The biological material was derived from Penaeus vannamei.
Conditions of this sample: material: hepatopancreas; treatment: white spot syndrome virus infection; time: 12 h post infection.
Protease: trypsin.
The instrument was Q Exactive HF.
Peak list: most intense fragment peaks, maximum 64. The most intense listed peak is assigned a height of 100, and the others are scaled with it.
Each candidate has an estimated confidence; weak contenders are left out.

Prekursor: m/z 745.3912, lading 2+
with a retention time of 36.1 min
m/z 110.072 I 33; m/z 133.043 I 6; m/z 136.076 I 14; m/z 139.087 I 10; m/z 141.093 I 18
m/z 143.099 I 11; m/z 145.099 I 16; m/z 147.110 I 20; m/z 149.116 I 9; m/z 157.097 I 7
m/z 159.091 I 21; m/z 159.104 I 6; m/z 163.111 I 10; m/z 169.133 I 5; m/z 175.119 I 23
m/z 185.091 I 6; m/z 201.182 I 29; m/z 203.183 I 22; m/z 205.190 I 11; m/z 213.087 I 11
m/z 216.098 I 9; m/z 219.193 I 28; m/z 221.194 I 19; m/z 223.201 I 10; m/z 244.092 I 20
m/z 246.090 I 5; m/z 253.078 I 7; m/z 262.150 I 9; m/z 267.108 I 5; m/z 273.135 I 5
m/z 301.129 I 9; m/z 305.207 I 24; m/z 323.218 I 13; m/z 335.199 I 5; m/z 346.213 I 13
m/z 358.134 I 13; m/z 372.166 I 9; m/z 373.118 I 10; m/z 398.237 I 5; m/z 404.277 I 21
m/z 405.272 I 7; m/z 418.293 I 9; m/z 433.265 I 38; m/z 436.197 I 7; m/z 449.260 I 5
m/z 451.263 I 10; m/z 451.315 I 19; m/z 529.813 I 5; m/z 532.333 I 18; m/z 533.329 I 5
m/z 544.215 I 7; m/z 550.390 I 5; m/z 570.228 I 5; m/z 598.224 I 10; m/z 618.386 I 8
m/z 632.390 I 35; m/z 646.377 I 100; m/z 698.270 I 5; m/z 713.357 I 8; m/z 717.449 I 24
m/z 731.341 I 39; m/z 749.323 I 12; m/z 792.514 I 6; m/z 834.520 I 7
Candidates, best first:
1) NMWHEIEVK[+304.2054]	more likely than not
Annotated peaks:
110.07	imm. H
159.09	imm. W
246.09	b2
451.32	y1
529.81	y6^2
550.39	y2
698.27	b5
792.51	y4